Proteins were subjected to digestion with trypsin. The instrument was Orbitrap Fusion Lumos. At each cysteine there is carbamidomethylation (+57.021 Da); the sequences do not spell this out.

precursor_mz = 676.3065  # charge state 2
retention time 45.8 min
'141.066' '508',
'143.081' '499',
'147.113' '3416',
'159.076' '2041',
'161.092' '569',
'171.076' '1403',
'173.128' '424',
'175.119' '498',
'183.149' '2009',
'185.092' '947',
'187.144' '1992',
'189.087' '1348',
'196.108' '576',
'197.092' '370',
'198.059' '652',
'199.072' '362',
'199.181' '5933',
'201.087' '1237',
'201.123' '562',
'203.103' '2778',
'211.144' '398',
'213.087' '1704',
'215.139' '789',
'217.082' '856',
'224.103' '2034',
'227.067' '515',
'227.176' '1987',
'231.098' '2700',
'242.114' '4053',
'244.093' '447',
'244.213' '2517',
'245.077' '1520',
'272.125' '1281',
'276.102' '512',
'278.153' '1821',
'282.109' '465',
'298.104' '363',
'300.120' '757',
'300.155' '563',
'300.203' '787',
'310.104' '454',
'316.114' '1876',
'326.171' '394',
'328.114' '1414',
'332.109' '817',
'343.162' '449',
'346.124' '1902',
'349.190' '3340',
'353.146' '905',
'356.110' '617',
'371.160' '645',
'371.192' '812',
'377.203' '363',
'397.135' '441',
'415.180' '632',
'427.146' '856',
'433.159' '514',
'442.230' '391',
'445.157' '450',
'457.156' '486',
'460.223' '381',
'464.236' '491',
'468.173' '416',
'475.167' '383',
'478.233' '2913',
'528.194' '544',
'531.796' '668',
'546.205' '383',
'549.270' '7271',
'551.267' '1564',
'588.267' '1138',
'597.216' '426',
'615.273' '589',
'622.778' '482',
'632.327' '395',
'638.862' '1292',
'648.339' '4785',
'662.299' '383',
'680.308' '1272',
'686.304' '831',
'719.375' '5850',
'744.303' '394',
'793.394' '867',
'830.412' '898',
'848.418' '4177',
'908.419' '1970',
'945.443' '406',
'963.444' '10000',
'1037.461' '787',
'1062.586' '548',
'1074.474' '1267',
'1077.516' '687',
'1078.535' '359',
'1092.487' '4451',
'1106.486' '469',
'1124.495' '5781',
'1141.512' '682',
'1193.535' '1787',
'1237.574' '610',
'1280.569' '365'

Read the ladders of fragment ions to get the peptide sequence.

The precursor sits at m/z 676.3065 with charge 2+, so the neutral mass is 1350.598 Da.

y series, C-terminal residue first, counted from water plus a proton (19.018):
y1 147.113: +128.095 = K
y2 278.153: +131.040 = M
y3 349.190: +71.037 = A
y4 478.233: +129.043 = E
y5 549.270: +71.037 = A
y6 648.339: +99.069 = V
y7 719.375: +71.036 = A
y8 848.418: +129.043 = E
y9 963.444: +115.026 = D
y10 1092.487: +129.043 = E
y11 1193.535: +101.048 = T
y12 1280.569: +87.034 = S
End of the y ladder to MH+: 71.04 = A

Assigned peptide ASTEDEAVAEAMK, theoretical mass 1350.597 Da.

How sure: secure, 99%
What each peak is: 141.066 [b2-H2O], 147.113 [y1], 159.076 [b2], 161.092 [internal ST-CO], 171.076 [internal ST-H2O], 189.087 [internal ST], 201.087 [internal EA], 203.103 [internal TE-CO], 213.087 [internal TE-H2O], 217.082 [internal ED-CO], 227.067 [internal ED-H2O], 231.098 [internal TE], 242.114 [b3-H2O], 245.077 [internal ED], 272.125 [internal AEA], 278.153 [y2], 298.104 [internal DEA-H2O], 300.155 [internal EAV], 316.114 [internal DEA], 328.114 [internal TED-H2O], 346.124 [internal TED], 349.190 [y3], 371.160 [b4-H2O], 371.192 [internal EAVA], 415.180 [internal DEAV], 433.159 [internal STED], 445.157 [internal EDEA], 460.223 [y4-H2O], 475.167 [internal TEDE], 478.233 [y4], 549.270 [y5], 588.267 [y11-H2O(2+)], 648.339 [y6], 719.375 [y7], 830.412 [y8-H2O], 848.418 [y8], 945.443 [y9-H2O], 963.444 [y9], 1092.487 [y10], 1193.535 [y11], 1280.569 [y12]